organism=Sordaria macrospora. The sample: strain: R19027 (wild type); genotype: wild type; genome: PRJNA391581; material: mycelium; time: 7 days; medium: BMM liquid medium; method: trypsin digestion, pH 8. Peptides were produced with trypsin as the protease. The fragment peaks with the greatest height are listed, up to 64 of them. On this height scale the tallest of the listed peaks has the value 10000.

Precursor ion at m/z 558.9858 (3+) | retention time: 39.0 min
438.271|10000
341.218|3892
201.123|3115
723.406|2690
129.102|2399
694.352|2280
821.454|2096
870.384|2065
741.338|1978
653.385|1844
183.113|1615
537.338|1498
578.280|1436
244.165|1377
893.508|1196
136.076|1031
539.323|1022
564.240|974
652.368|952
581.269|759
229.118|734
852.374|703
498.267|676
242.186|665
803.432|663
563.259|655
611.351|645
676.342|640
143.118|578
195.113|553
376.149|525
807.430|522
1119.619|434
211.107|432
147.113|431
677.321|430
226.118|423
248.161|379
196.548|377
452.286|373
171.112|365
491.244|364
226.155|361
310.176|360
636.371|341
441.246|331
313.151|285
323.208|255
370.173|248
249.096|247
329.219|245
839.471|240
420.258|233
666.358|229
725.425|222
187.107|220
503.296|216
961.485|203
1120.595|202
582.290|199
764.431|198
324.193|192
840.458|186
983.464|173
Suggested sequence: EVLKSPQGLADVPPPK (99%)
PTMs: none | Calculated mass: 1673.9352 Da | Precursor mass error: +0.2 ppm | Matched intensity: 61% | Protein's organism: Sordaria macrospora | Measured neutral mass: 1673.936 Da
Explained peaks: y1-18 129.102, y1 147.113, y3^2 171.112, int(PP) 195.113, a2 201.123, b2-18 211.107, int(PQ) 226.118, y2-18 226.155, b2 229.118, int(LK) 242.186, y2 244.165, int(SPQ) 313.151, y3-18 323.208, b3-18 324.193, int(LKS) 329.219, y3 341.218, int(SPQG) 370.173, y4-18 420.258, y4 438.271, int(KSPQ) 441.246, b4-18 452.286, y5 537.338, b5-18 539.323, int(PQGLAD) 582.290, b6-18 636.371, y6 652.368, y7 723.406, b7-18 764.431, b8-18 821.454, y9 893.508, b11-18 1120.595
Further peaks fit a co-eluting peptide: QHVTDLLEYSNETK [z=3] - y2 248.161, y4 491.244, y5 578.280, b5 581.269, b6 694.352, y6 741.338, b7 807.430, y7 870.384, y8 983.464